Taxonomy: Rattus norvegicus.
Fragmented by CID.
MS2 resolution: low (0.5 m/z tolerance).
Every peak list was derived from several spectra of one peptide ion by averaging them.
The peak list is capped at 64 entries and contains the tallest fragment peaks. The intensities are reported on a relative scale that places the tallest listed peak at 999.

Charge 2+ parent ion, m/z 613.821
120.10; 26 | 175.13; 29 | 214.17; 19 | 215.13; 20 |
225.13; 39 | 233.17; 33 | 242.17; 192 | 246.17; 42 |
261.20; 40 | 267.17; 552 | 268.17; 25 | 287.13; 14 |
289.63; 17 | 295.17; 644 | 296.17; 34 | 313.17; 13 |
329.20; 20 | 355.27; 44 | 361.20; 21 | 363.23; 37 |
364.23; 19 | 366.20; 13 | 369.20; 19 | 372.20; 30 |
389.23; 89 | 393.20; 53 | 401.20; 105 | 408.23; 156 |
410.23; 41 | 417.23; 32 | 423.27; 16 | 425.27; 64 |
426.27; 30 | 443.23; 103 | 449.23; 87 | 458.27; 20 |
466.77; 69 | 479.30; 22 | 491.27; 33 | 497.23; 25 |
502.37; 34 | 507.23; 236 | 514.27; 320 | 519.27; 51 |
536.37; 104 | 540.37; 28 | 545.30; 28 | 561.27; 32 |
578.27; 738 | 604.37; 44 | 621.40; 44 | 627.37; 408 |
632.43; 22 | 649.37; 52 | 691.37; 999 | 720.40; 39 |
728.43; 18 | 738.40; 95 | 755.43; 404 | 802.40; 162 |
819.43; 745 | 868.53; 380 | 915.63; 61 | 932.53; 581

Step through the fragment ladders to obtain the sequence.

The 2+ precursor at m/z 613.821 corresponds to a neutral mass of 1225.627 Da.

The y ions, taken from the C-terminus, build up from water plus a proton (19.018):
y1 175.13: +156.11 = R
y2 246.17: +71.04 = A
y3 393.20: +147.03 = possibly F, or M(+15.99)
y4 507.23: +114.03 = N
y5 578.27: +71.04 = A
y6 691.37: +113.10 = L/I
y7 819.43: +128.06 = K/Q
y8 932.53: +113.10 = L/I
Taking the last y ion from MH+ leaves 294.10 = a gap that may be F + F, or F + M(+15.99), or M + Y, or M(+15.99) + M(+15.99) (this step gives no order)

b series read N-terminus first; origin at a proton (1.007):
b2 295.17: +294.16 = a gap that may be F + F, or F + M(+15.99), or M + Y, or M(+15.99) + M(+15.99) (this step gives no order)
b3 408.23: +113.06 = L/I
b4 536.37: +128.14 = K/Q
b5 649.37: +113.00 = L/I
b6 720.40: +71.03 = A

What the steps support is (294.16 Da)L(K/Q)LAN(147.03 Da)AR; they leave the rest open. Mass does not tell L from I, so L stands for either.

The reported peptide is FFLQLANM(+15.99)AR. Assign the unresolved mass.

294.16: FF, 294.137 by calculation
147.03: M(+15.99), 147.035 by calculation
The peptide's calculated mass is 1225.628 Da.

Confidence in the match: 99%
What each peak is: 175.13 -> y1 | 246.17 -> y2 | 393.20 -> y3 | 507.23 -> y4 | 578.27 -> y5 | 691.37 -> y6 | 819.43 -> y7 | 410.23 -> y7++ | 932.53 -> y8 | 466.77 -> y8++ | 540.37 -> y9++ | 295.17 -> b2 | 408.23 -> b3 | 536.37 -> b4 | 649.37 -> b5 | 720.40 -> b6 | 561.27 -> y5-NH3 | 802.40 -> y7-NH3 | 519.27 -> b4-NH3 | 632.43 -> b5-NH3 | 267.17 -> a2 | 621.40 -> a5